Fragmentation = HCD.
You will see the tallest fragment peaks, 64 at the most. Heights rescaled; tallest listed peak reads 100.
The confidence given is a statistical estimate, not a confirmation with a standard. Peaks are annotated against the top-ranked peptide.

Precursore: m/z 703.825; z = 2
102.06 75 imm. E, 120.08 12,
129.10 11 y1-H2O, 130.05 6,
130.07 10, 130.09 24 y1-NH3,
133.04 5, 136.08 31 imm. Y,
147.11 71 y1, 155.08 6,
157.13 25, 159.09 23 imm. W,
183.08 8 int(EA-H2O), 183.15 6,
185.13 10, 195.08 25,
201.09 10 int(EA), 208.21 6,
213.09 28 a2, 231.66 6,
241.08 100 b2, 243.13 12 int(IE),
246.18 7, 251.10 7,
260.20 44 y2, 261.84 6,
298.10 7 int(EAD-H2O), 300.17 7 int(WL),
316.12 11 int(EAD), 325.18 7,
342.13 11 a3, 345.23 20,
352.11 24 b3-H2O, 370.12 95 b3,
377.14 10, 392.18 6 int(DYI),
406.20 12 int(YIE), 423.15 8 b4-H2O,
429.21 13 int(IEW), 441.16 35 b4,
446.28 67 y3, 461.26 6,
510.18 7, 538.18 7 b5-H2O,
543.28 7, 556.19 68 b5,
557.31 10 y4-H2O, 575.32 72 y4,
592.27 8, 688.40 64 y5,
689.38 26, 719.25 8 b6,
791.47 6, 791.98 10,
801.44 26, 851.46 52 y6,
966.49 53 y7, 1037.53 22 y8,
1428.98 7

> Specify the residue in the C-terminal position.
Lysine (K).

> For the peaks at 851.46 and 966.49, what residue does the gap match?
They sit 115.03 apart, and that matches aspartate (D) (residue mass 115.03).

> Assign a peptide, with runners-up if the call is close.
[-17.0265]-QEEADYIEWLK [very strong]

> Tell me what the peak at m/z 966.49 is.
m/z 966.49 represents y7, namely the last 7 residues (DYIEWLK), charge 1+.

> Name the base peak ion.
m/z 241.08 is assigned as b2, that is, the first 2 residues (QE), charge 1+.

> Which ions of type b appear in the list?
b2, b3, b4, b5 and b6.

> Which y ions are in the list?
y1, y2, y3, y4, y5, y6, y7 and y8.